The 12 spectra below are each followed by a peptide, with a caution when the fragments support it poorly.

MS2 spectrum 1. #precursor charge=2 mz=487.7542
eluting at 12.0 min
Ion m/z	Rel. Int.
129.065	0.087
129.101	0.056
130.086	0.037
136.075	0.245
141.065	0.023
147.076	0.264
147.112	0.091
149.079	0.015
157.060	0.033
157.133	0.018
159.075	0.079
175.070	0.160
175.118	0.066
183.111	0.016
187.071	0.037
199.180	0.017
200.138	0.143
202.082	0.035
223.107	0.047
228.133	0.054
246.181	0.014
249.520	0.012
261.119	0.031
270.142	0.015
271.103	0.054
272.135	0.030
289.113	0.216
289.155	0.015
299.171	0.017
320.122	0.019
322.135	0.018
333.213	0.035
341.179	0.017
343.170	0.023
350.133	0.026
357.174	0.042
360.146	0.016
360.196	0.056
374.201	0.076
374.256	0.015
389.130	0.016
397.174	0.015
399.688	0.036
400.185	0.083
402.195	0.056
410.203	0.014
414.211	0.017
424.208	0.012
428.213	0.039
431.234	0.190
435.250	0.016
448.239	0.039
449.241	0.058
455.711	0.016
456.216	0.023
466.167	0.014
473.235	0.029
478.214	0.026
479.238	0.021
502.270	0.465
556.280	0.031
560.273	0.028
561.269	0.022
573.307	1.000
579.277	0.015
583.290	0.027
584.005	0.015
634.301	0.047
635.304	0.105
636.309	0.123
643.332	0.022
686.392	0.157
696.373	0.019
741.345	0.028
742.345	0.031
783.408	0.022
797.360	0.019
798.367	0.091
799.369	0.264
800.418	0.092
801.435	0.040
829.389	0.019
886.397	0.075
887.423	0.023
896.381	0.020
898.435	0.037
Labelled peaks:
- 147.076: a(2)
- 157.060: b(2)-H2O
- 175.070: b(2)
- 175.118: y(1)
- 200.138: internal NI-CO
- 202.082: internal SN
- 228.133: internal NI
- 261.119: a(3)
- 271.103: b(3)-H2O
- 272.135: y(2)-NH3
- 289.113: b(3)
- 299.171: internal NIA
- 343.170: y(3)-NH3
- 360.196: y(3)
- 374.201: a(4)
- 402.195: b(4)
- 414.211: y(4)-NH3
- 431.234: y(4)
- 473.235: b(5)
- 479.238: parent-NH3^2
- 502.270: y(5)
- 556.280: y(6)-NH3
- 573.307: y(6)
- 686.392: y(7)
- 783.408: y(8)-NH3
Interpretation: SSNIAAAANR
Chance of being right: 99%
Alternatives: -
Mods: none | Chemical formula: C38H67N15O15 | Bonds covered: 7 of 9 | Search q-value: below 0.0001

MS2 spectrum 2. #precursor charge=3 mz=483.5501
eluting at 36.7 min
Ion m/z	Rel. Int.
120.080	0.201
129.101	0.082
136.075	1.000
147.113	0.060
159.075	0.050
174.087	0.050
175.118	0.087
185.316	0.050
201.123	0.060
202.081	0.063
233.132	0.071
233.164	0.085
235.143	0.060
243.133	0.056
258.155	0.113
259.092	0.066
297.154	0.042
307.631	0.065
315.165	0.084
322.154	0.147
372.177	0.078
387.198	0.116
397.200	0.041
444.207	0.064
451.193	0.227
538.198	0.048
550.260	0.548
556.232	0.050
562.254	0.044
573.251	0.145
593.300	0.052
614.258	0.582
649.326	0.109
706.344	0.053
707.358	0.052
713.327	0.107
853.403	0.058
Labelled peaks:
- 136.075: imm Y
- 174.087: a(2)
- 175.118: y(1)
- 201.123: internal SL
- 202.081: b(2)
- 243.133: internal LE
- 258.155: y(2)-CH4SO
- 259.092: internal EE
- 297.154: b(3)-H2O
- 307.631: y(4)^2
- 315.165: b(3)
- 322.154: y(2)
- 372.177: internal LEE
- 387.198: y(3)-CH4SO
- 444.207: b(4)
- 451.193: y(3)
- 550.260: y(4)-CH4SO
- 573.251: b(5)
- 614.258: y(4)
- 649.326: y(5)-CH4SO
- 713.327: y(5)
Interpretation: NSLEEYVYEM[Oxidation]R
Chance of being right: 99%
Alternatives: -
Mods: oxidation on M10 | Chemical formula: C62H93N15O23S | Bonds covered: 9 of 10 | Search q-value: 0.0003

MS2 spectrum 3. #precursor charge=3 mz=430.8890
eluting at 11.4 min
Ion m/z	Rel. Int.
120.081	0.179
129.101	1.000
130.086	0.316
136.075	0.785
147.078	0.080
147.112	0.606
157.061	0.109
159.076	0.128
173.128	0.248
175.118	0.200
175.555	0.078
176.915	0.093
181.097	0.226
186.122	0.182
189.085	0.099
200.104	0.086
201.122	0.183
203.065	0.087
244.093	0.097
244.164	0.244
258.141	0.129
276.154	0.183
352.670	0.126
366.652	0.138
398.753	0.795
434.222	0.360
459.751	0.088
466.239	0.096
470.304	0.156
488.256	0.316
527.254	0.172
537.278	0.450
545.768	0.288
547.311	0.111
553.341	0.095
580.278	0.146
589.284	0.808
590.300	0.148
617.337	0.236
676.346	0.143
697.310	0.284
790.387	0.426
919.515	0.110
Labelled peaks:
- 129.101: y(1)-H2O
- 130.086: y(1)-NH3
- 147.112: y(1)
- 159.076: internal SA
- 173.128: a(2)
- 186.122: internal GK
- 201.122: b(2)
- 203.065: internal SD
- 244.093: internal NE
- 258.141: y(2)-H2O
- 276.154: y(2)
- 434.222: y(4)
- 488.256: y(9)^2
- 545.768: y(10)^2
- 547.311: y(5)
- 580.278: y(11)-H2O^2
- 589.284: y(11)^2
- 676.346: y(6)
- 790.387: y(7)
Interpretation: ISDGKNEISAEK
Chance of being right: 99%
Alternatives: -
Mods: none | Chemical formula: C53H91N15O22 | Bonds covered: 9 of 11 | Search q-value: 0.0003

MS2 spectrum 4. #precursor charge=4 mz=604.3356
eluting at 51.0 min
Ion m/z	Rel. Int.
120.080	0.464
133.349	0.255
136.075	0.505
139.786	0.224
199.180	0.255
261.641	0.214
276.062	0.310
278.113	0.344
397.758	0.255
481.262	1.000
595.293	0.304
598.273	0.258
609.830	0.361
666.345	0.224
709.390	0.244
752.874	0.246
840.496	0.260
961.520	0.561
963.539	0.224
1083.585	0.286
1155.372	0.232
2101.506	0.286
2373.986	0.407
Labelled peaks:
- 136.075: imm Y
- 481.262: y(9)^2
- 595.293: y(5)
- 609.830: y(12)^2
- 709.390: b(6)-H2O
- 840.496: b(7)
- 961.520: y(9)
- 1083.585: b(9)
Interpretation: YLVHTLIENLASVPVVAHHSSK
Chance of being right: 90%
Alternatives: -
Mods: none | Chemical formula: C110H176N30O31 | Bonds covered: 5 of 21 | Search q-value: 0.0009

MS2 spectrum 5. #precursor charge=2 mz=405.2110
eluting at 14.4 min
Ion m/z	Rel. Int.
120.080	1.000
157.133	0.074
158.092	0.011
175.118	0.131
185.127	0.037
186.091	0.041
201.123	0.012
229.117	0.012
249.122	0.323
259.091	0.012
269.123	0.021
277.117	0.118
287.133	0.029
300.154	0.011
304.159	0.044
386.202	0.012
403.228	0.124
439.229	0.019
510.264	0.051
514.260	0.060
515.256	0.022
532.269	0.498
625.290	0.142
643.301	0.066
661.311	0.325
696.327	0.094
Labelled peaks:
- 157.133: a(2)
- 158.092: y(1)-NH3
- 175.118: y(1)
- 185.127: b(2)
- 300.154: b(3)
- 439.229: y(3)
- 510.264: y(4)
- 625.290: y(5)
- 696.327: y(6)
Interpretation: LADAYTR
Chance of being right: 99%
Alternatives: -
Mods: none | Chemical formula: C35H56N10O12 | Bonds covered: 5 of 6 | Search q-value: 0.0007

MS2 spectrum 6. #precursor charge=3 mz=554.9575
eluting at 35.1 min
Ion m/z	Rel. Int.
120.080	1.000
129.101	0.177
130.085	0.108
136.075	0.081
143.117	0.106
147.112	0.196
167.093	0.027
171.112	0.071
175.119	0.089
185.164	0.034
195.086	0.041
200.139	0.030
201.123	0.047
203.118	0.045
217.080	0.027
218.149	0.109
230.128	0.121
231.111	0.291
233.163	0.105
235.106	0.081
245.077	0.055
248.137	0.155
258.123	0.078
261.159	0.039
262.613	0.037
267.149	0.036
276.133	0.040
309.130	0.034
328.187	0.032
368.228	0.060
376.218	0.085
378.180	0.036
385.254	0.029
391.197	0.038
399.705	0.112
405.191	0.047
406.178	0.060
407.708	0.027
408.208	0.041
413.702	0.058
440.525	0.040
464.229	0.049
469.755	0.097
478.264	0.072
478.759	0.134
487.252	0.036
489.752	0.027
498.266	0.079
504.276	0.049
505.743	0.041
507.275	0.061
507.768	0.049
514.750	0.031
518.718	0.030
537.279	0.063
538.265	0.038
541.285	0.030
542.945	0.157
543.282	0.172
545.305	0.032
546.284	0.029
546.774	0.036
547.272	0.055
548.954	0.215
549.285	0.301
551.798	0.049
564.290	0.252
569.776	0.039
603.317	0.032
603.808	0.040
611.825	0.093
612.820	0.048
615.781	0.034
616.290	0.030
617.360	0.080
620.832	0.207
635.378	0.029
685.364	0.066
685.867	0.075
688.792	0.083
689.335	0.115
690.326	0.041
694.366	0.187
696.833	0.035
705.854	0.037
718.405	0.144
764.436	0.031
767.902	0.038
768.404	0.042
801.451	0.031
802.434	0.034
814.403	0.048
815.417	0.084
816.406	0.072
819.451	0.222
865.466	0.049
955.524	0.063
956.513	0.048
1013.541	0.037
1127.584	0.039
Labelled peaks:
- 120.080: imm F
- 129.101: y(1)-H2O
- 130.085: y(1)-NH3
- 147.112: y(1)
- 167.093: internal GH-CO
- 195.086: internal GH
- 200.139: y(2)-H2O
- 201.123: y(2)-NH3
- 218.149: y(2)
- 233.163: internal FL-CO
- 248.137: a(2)
- 258.123: b(2)-H2O
- 261.159: internal FL
- 276.133: b(2)
- 309.130: internal NGH
- 376.218: y(4)
- 405.191: b(3)-H2O
- 406.178: b(3)-NH3
- 413.702: b(7)-H2O^2
- 464.229: b(8)-H2O^2
- 469.755: y(9)-H2O^2
- 478.759: y(9)^2
- 487.252: y(5)-NH3
- 498.266: y(10)-H2O^2
- 504.276: y(5)
- 507.275: y(10)^2
- 514.750: b(9)-H2O^2
- 548.954: parent-H2O^3
- 549.285: parent-NH3^3
- 564.290: y(11)^2
- 611.825: y(12)-H2O^2
- 617.360: y(6)
- 620.832: y(12)^2
- 685.364: y(13)-H2O^2
- 685.867: y(13)-H2O^2+i
- 689.335: b(6)-H2O
- 690.326: b(6)-NH3
- 694.366: y(13)^2
- 718.405: y(7)
- 767.902: y(14)^2
- 768.404: y(14)^2+i
- 801.451: y(8)-H2O
- 802.434: y(8)-NH3
- 819.451: y(8)
- 956.513: y(9)
- 1013.541: y(10)
- 1127.584: y(11)
Interpretation: QFFLNGHTTLQGTAK
Chance of being right: 99%
Alternatives: -
Mods: none | Chemical formula: C75H115N21O22 | Bonds covered: 13 of 14 | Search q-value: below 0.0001

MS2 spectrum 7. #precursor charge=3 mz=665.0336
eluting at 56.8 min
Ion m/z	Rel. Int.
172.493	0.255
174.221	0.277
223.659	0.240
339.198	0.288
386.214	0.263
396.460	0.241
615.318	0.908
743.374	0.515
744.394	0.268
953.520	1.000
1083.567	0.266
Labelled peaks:
- 386.214: y(3)
- 615.318: y(6)
- 743.374: y(7)
- 953.520: y(9)
Interpretation: LAIMDLGVVQPLQGTAPNR
Chance of being right: 60%
Alternatives: -

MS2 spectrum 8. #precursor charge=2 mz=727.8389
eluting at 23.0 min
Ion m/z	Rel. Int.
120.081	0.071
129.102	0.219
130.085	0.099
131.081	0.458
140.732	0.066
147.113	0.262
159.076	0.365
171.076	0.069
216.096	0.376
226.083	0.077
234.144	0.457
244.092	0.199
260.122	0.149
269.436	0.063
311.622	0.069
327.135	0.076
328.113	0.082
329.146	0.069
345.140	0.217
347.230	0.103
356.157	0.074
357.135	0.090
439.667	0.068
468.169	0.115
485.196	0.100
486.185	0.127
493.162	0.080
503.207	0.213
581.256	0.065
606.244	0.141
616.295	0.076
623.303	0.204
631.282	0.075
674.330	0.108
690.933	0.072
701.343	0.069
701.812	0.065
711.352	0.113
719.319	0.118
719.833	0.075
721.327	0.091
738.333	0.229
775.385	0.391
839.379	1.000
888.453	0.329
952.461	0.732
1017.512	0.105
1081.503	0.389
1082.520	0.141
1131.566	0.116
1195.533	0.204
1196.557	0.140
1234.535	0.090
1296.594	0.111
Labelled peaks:
- 129.102: y(1)-H2O
- 130.085: y(1)-NH3
- 131.081: a(2)
- 147.113: y(1)
- 159.076: b(2)
- 216.096: internal TN
- 226.083: internal NE-H2O
- 234.144: y(2)
- 244.092: internal NE
- 260.122: b(3)
- 345.140: internal TNE
- 347.230: y(3)
- 356.157: b(4)-H2O
- 357.135: b(4)-NH3
- 485.196: b(5)-H2O
- 486.185: b(5)-NH3
- 503.207: b(5)
- 616.295: b(6)
- 623.303: y(5)
- 674.330: y(6)-CH4SO
- 719.319: parent-NH3^2
- 738.333: y(6)
- 775.385: y(7)-CH4SO
- 839.379: y(7)
- 952.461: y(8)
- 1017.512: y(9)-CH4SO
- 1081.503: y(9)
- 1195.533: y(10)
- 1296.594: y(11)
Interpretation: SATNELTDM[Oxidation]EISK
Chance of being right: 99%
Alternatives: -
Mods: oxidation on M9 | Chemical formula: C58H99N15O26S | Bonds covered: 10 of 12 | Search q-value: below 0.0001

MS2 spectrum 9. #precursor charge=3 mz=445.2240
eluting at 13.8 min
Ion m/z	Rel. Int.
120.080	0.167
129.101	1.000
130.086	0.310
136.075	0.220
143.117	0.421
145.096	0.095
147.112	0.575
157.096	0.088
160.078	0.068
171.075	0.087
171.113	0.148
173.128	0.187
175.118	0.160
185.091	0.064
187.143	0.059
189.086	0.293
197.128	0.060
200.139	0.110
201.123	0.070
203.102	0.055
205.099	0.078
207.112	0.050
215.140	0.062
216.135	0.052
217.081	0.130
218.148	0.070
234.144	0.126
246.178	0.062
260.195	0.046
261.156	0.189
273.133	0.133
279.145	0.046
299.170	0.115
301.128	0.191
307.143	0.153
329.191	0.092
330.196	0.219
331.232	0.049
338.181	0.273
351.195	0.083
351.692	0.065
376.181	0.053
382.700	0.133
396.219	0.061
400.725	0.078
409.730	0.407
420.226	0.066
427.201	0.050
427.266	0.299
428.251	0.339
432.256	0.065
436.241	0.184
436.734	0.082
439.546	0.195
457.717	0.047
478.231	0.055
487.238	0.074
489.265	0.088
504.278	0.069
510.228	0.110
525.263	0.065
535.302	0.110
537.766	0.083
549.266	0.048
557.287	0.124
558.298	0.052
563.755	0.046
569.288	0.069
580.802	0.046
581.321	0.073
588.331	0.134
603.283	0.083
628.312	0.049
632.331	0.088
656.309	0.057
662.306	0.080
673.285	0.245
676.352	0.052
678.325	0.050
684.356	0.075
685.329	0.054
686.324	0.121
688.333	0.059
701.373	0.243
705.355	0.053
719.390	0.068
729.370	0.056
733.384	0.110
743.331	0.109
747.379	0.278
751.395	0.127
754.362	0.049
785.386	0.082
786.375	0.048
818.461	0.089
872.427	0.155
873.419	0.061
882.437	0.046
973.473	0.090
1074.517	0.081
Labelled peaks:
- 129.101: y(1)-H2O
- 130.086: y(1)-NH3
- 147.112: y(1)
- 279.145: y(4)^2
- 307.143: y(2)
- 420.226: y(3)
- 439.546: parent-NH3^3
- 457.717: b(8)^2
- 478.231: y(8)-H2O^2
- 487.238: y(8)^2
- 537.766: y(9)^2
- 549.266: b(5)
- 557.287: y(4)
- 603.283: y(10)^2
- 686.324: y(5)
- 785.386: y(6)
- 872.427: y(7)
- 973.473: y(8)
- 1074.517: y(9)
Interpretation: KMTTSVEHLC[Carbamidomethyl]K
Chance of being right: 99%
Alternatives: -
Mods: carbamidomethylation on C10 | Chemical formula: C55H96N16O18S2 | Bonds covered: 10 of 10 | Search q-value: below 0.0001

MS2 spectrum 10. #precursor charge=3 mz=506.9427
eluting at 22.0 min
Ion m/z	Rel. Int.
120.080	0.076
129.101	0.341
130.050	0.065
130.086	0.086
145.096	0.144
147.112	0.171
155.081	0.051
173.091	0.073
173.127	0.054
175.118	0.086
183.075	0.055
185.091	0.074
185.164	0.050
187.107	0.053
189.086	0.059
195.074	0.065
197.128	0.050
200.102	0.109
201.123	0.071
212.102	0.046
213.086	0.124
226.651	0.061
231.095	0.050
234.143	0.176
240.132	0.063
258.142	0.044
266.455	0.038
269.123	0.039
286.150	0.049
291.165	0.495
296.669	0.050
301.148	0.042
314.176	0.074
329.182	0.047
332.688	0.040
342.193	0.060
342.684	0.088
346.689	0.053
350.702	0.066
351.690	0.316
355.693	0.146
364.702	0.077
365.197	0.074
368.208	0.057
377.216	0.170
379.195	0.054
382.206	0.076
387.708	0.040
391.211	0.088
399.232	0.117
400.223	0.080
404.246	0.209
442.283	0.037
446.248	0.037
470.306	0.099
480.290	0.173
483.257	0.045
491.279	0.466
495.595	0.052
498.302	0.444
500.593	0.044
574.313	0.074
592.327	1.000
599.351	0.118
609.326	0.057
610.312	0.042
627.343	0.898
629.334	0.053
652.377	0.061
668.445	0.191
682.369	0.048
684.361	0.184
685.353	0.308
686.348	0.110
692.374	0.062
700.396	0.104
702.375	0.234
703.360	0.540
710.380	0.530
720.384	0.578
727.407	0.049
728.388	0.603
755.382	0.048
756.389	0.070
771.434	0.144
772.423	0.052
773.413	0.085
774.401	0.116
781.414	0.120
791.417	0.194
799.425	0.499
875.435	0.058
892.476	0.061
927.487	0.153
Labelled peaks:
- 129.101: y(1)-H2O
- 130.086: y(1)-NH3
- 145.096: internal TA-CO
- 147.112: y(1)
- 155.081: internal TA-H2O
- 173.091: internal TA
- 173.127: internal SL-CO
- 189.086: internal TS
- 200.102: internal AQ
- 201.123: internal SL
- 213.086: internal ET-H2O
- 231.095: internal ET
- 234.143: y(2)
- 240.132: internal SLG-H2O
- 258.142: internal SLG
- 269.123: b(2)-NH3
- 286.150: b(2)
- 291.165: y(3)
- 296.669: y(6)^2
- 301.148: internal TAQ
- 314.176: b(5)^2
- 351.690: y(7)-H2O^2
- 355.693: b(6)-H2O^2
- 364.702: b(6)^2
- 382.206: b(3)-NH3
- 391.211: b(7)-H2O^2
- 399.232: b(3)
- 400.223: b(7)^2
- 404.246: y(4)
- 470.306: a(4)
- 480.290: b(4)-H2O
- 491.279: y(5)
- 498.302: b(4)
- 574.313: y(6)-H2O
- 592.327: y(6)
- 599.351: a(5)
- 609.326: b(5)-H2O
- 610.312: b(5)-NH3
- 627.343: b(5)
- 700.396: a(6)
- 702.375: y(7)-H2O
- 703.360: y(7)-NH3
- 710.380: b(6)-H2O
- 720.384: y(7)
- 728.388: b(6)
- 771.434: a(7)
- 773.413: y(8)-H2O
- 774.401: y(8)-NH3
- 781.414: b(7)-H2O
- 791.417: y(8)
- 799.425: b(7)
- 875.435: y(9)-NH3
- 892.476: y(9)
- 927.487: b(8)
Interpretation: ERLVETAQTSLGSK
Chance of being right: 99%
Alternatives: -
Mods: none | Chemical formula: C63H111N19O24 | Bonds covered: 12 of 13 | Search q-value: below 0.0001

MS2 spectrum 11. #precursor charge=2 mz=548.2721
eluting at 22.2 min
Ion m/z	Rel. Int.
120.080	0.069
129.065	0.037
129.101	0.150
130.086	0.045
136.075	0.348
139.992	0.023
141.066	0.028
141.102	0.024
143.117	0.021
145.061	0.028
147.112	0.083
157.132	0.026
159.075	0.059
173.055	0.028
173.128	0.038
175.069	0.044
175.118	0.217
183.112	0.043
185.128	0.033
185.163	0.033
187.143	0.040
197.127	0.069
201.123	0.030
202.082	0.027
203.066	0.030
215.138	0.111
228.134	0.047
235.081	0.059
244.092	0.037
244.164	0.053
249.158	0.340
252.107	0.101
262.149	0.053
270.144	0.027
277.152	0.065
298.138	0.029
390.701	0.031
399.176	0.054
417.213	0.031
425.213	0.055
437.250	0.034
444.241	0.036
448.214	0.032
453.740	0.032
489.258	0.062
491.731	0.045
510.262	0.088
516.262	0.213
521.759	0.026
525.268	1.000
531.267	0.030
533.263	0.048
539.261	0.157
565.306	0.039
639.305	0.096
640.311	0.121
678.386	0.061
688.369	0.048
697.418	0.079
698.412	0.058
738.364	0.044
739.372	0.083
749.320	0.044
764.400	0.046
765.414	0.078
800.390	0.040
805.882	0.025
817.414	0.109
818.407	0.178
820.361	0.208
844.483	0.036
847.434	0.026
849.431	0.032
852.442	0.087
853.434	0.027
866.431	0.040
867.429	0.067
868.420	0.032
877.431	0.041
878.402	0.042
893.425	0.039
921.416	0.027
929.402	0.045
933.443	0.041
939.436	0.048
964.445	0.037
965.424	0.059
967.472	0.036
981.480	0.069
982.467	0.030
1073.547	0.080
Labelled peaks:
- 129.065: b(2)
- 136.075: imm Y
- 175.118: y(1)
- 244.092: b(3)
- 437.250: y(3)
- 539.261: parent-H2O^2
- 565.306: y(4)
- 678.386: y(5)
- 765.414: y(6)
- 852.442: y(7)
- 893.425: a(9)
- 921.416: b(9)
- 967.472: y(8)
Interpretation: AGDSSLQVYR
Chance of being right: 90%
Alternatives: -
Mods: none | Chemical formula: C46H74N14O17 | Bonds covered: 7 of 9 | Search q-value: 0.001

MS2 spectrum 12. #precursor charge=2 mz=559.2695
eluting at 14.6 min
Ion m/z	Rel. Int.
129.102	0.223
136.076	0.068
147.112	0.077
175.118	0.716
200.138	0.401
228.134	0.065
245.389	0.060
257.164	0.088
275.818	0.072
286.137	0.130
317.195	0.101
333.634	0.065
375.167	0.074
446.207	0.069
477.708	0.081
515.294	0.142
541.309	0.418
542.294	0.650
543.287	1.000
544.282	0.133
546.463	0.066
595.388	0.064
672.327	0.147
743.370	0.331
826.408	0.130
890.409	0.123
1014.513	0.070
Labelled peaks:
- 175.118: y(1)
- 200.138: a(2)
- 228.134: b(2)
- 375.167: b(3)
- 446.207: b(4)
- 543.287: y(5)
- 672.327: y(6)
- 743.370: y(7)
- 826.408: y(8)-CH4SO
- 890.409: y(8)
Interpretation: NLM[Oxidation]AEPSPSR
Chance of being right: 99%
Alternatives: -
Mods: oxidation on M3 | Chemical formula: C45H76N14O17S | Bonds covered: 5 of 9 | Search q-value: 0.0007

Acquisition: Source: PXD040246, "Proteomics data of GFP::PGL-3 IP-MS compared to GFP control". Organism: Caenorhabditis elegans. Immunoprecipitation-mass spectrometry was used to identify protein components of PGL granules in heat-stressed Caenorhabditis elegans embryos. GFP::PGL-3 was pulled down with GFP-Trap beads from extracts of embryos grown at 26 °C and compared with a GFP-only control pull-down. Sample details: material: embryos; treatment: heat stress (26 °C); extract: GFP-Trap immunoprecipitation. Proteolysis: trypsin. The peptide ions were fragmented by HCD; the mass spectrometer was Orbitrap Exploris 480.